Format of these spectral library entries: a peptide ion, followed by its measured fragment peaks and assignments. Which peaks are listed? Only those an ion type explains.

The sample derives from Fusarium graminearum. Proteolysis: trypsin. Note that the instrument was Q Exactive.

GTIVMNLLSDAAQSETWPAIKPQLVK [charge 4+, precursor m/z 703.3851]
pico m/z 200.103, int. 4 int(AQ)
pico m/z 200.140, int. 7 int(NL-CO)
pico m/z 203.067, int. 4 int(SD)
pico m/z 203.122, int. 4 int(VM-CO)
pico m/z 213.160, int. 3 int(IV)
pico m/z 216.097, int. 2 int(QS)
pico m/z 217.082, int. 5 int(SE)
pico m/z 226.119, int. 4 int(PQ)
pico m/z 228.135, int. 4 int(NL)
pico m/z 231.117, int. 3 int(VM)
pico m/z 246.091, int. 17 int(MN)
pico m/z 246.181, int. 4 y2
pico m/z 254.150, int. 32 b3-H2O
pico m/z 258.108, int. 2 int(DAA)
pico m/z 260.140, int. 3 int(TW-CO)
pico m/z 272.161, int. 10 b3
pico m/z 274.104, int. 11 int(SDA)
pico m/z 282.182, int. 6 int(PAI)
pico m/z 288.135, int. 4 int(TW)
pico m/z 300.120, int. 4 int(SET-H2O)
pico m/z 316.149, int. 2 int(LSD)
pico m/z 318.129, int. 8 int(SET)
pico m/z 339.203, int. 6 int(PQL)
pico m/z 341.219, int. 5 int(NLL)
pico m/z 343.233, int. 5 a4
pico m/z 359.175, int. 13 int(MNL)
pico m/z 359.266, int. 2 y3
pico m/z 371.230, int. 8 b4
pico m/z 438.272, int. 7 int(PQLV)
pico m/z 458.241, int. 5 int(IVMN)
pico m/z 467.301, int. 2 int(IKPQ)
pico m/z 484.260, int. 2 b5-H2O
pico m/z 497.328, int. 29 y9++
pico m/z 502.272, int. 3 b5
pico m/z 581.859, int. 2 y10-NH3++
pico m/z 584.378, int. 36 y5
pico m/z 590.369, int. 8 y10++
pico m/z 598.302, int. 3 b6-H2O
pico m/z 599.292, int. 4 b6-NH3
pico m/z 616.317, int. 3 b6
pico m/z 635.388, int. 5 int(PAIKPQ)
pico m/z 640.894, int. 5 y11++
pico m/z 696.903, int. 2 y12-NH3++
pico m/z 705.413, int. 3 y12++
pico m/z 711.385, int. 5 b7-H2O
pico m/z 712.369, int. 6 b7-NH3
pico m/z 712.474, int. 14 y6
pico m/z 729.398, int. 10 b7
pico m/z 739.923, int. 3 y13-H2O++
pico m/z 748.928, int. 15 y13++
pico m/z 749.429, int. 19 y13++ M+1
pico m/z 803.950, int. 4 y14-H2O++
pico m/z 804.451, int. 8 y14-NH3++
pico m/z 812.960, int. 7 y14++
pico m/z 848.467, int. 8 y15++
pico m/z 896.594, int. 9 y8
pico m/z 976.507, int. 3 y18-NH3++
pico m/z 985.026, int. 7 y18++
pico m/z 985.531, int. 10 y18++ M+1
pico m/z 993.648, int. 100 y9
pico m/z 1026.532, int. 3 b10-H2O
pico m/z 1041.567, int. 5 y19++
pico m/z 1179.730, int. 14 y10
pico m/z 1280.765, int. 9 y11
pico m/z 1409.811, int. 4 y12
pico m/z 1496.855, int. 5 y13
pico m/z 1497.846, int. 8 y13 M+1
pico m/z 1624.893, int. 3 y14
ID confidence: very strong

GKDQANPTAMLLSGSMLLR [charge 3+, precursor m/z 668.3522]
pico m/z 171.113, int. 4 int(PT-CO)
pico m/z 173.128, int. 1 int(LS-CO)
pico m/z 175.119, int. 11 y1
pico m/z 181.098, int. 5 int(PT-H2O)
pico m/z 186.124, int. 4 b2
pico m/z 199.108, int. 4 int(PT)
pico m/z 199.180, int. 3 int(LL-CO)
pico m/z 201.124, int. 3 int(LS)
pico m/z 217.138, int. 4 int(ML-CO)
pico m/z 227.176, int. 3 int(LL)
pico m/z 244.092, int. 4 int(DQ)
pico m/z 245.131, int. 3 int(ML)
pico m/z 252.135, int. 4 int(PTA-H2O)
pico m/z 270.145, int. 7 int(PTA)
pico m/z 271.175, int. 4 y2-NH3
pico m/z 288.205, int. 3 y2
pico m/z 315.132, int. 2 int(DQA)
pico m/z 316.169, int. 2 int(AML)
pico m/z 384.189, int. 4 int(ANPT)
pico m/z 389.184, int. 4 int(GSML)
pico m/z 397.693, int. 9 b8-H2O++
pico m/z 401.184, int. 5 int(PTAM)
pico m/z 401.288, int. 4 y3
pico m/z 406.698, int. 3 b8++
pico m/z 433.215, int. 9 b9-H2O++
pico m/z 442.217, int. 6 b9++
pico m/z 507.744, int. 2 b10++
pico m/z 514.268, int. 4 int(PTAML)
pico m/z 532.328, int. 4 y4
pico m/z 555.762, int. 2 b11-NH3++
pico m/z 597.263, int. 5 b6-NH3
pico m/z 614.290, int. 10 b6
pico m/z 619.359, int. 9 y5
pico m/z 627.357, int. 2 int(PTAMLL)
pico m/z 658.371, int. 3 y6-H2O
pico m/z 676.383, int. 52 y6
pico m/z 745.400, int. 5 y7-H2O
pico m/z 763.414, int. 100 y7
pico m/z 794.380, int. 4 b8-H2O
pico m/z 812.396, int. 2 b8
pico m/z 858.489, int. 4 y8-H2O
pico m/z 865.424, int. 2 b9-H2O
pico m/z 876.500, int. 53 y8
pico m/z 883.429, int. 23 b9
pico m/z 989.580, int. 12 y9
pico m/z 996.465, int. 3 b10-H2O
pico m/z 997.442, int. 4 b10-NH3
pico m/z 1014.470, int. 23 b10
pico m/z 1120.622, int. 6 y10
pico m/z 1127.549, int. 11 b11
ID confidence: very strong

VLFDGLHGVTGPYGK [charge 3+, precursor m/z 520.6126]
pico m/z 110.072, int. 30 H immonium
pico m/z 120.081, int. 29 F immonium
pico m/z 129.103, int. 23 y1-H2O
pico m/z 130.087, int. 11 y1-NH3
pico m/z 136.076, int. 9 Y immonium
pico m/z 147.113, int. 14 y1
pico m/z 155.082, int. 3 int(GP)
pico m/z 185.165, int. 100 a2
pico m/z 186.124, int. 12 y2-H2O
pico m/z 187.108, int. 4 y2-NH3
pico m/z 195.089, int. 6 int(HG)
pico m/z 204.135, int. 43 y2
pico m/z 213.160, int. 24 b2
pico m/z 233.166, int. 9 int(LF-CO)
pico m/z 235.108, int. 4 int(FD-CO)
pico m/z 251.151, int. 3 int(LH)
pico m/z 261.160, int. 4 int(LF)
pico m/z 263.103, int. 9 int(FD)
pico m/z 286.140, int. 3 int(DGL)
pico m/z 294.156, int. 4 int(HGV)
pico m/z 308.173, int. 7 int(GLH)
pico m/z 318.146, int. 3 int(GPY)
pico m/z 320.125, int. 28 int(FDG)
pico m/z 367.199, int. 8 y3
pico m/z 395.206, int. 4 int(HGVT)
pico m/z 423.199, int. 5 int(DGLH)
pico m/z 433.207, int. 4 int(LFDG)
pico m/z 446.242, int. 3 y4-H2O
pico m/z 449.232, int. 3 y9-H2O++
pico m/z 458.240, int. 54 y9++
pico m/z 464.253, int. 19 y4
pico m/z 514.780, int. 3 y10++
pico m/z 543.291, int. 24 y11++
pico m/z 600.806, int. 23 y12++
pico m/z 604.310, int. 3 y6-H2O
pico m/z 622.322, int. 35 y6
pico m/z 665.337, int. 8 y13-H2O++
pico m/z 674.340, int. 55 y13++
pico m/z 698.365, int. 5 b14-H2O++
pico m/z 721.390, int. 12 y7
pico m/z 730.883, int. 14 y14++
pico m/z 778.411, int. 66 y8
pico m/z 839.446, int. 4 b8
pico m/z 897.466, int. 4 y9-H2O
pico m/z 915.472, int. 40 y9
pico m/z 1085.574, int. 7 y11
pico m/z 1200.604, int. 6 y12
ID confidence: very strong

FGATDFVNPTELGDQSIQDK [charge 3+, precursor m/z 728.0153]
pico m/z 171.113, int. 16 int(LG)
pico m/z 177.103, int. 7 a2
pico m/z 181.098, int. 20 int(PT-H2O)
pico m/z 199.108, int. 6 int(PT)
pico m/z 205.098, int. 28 b2
pico m/z 212.104, int. 7 int(NP)
pico m/z 217.082, int. 4 int(TD)
pico m/z 219.150, int. 4 int(FV-CO)
pico m/z 235.108, int. 4 int(DF-CO)
pico m/z 244.093, int. 8 int(DQ)
pico m/z 247.145, int. 4 int(FV)
pico m/z 262.140, int. 17 y2
pico m/z 263.103, int. 7 int(DF)
pico m/z 276.136, int. 11 b3
pico m/z 301.116, int. 4 int(GDQ)
pico m/z 310.140, int. 12 int(PTE-H2O)
pico m/z 328.153, int. 9 int(PTE)
pico m/z 345.142, int. 5 int(GATD)
pico m/z 359.173, int. 6 b4-H2O
pico m/z 361.187, int. 4 int(FVN)
pico m/z 364.151, int. 8 int(TDF)
pico m/z 372.189, int. 15 y3-H2O
pico m/z 373.173, int. 22 y3-NH3
pico m/z 377.182, int. 7 b4
pico m/z 388.146, int. 6 int(GDQS)
pico m/z 390.201, int. 24 y3
pico m/z 414.199, int. 4 int(LGDQ)
pico m/z 441.236, int. 5 int(PTEL)
pico m/z 474.198, int. 11 b5-H2O
pico m/z 492.211, int. 14 b5
pico m/z 503.288, int. 13 y4
pico m/z 590.317, int. 29 y5
pico m/z 611.287, int. 5 a6
pico m/z 613.286, int. 7 int(PTELGD)
pico m/z 621.266, int. 11 b6-H2O
pico m/z 639.279, int. 15 b6
pico m/z 656.825, int. 5 y12-H2O++
pico m/z 665.830, int. 9 y12++
pico m/z 700.370, int. 4 y6-H2O
pico m/z 701.348, int. 16 y6-NH3
pico m/z 710.356, int. 7 a7
pico m/z 718.377, int. 20 y6
pico m/z 720.337, int. 12 b7-H2O
pico m/z 738.348, int. 15 b7
pico m/z 833.402, int. 23 y7
pico m/z 834.387, int. 12 b8-H2O
pico m/z 852.394, int. 20 b8
pico m/z 872.414, int. 5 y8-H2O
pico m/z 873.403, int. 6 y8-NH3
pico m/z 890.424, int. 100 y8
pico m/z 1003.508, int. 39 y9
pico m/z 1032.479, int. 7 b10-H2O
pico m/z 1114.543, int. 11 y10-H2O
pico m/z 1132.553, int. 34 y10
pico m/z 1161.526, int. 5 b11-H2O
pico m/z 1179.536, int. 6 b11
pico m/z 1233.604, int. 8 y11
pico m/z 1312.651, int. 8 y12-H2O
pico m/z 1313.638, int. 5 y12-NH3
pico m/z 1330.648, int. 14 y12
ID confidence: very strong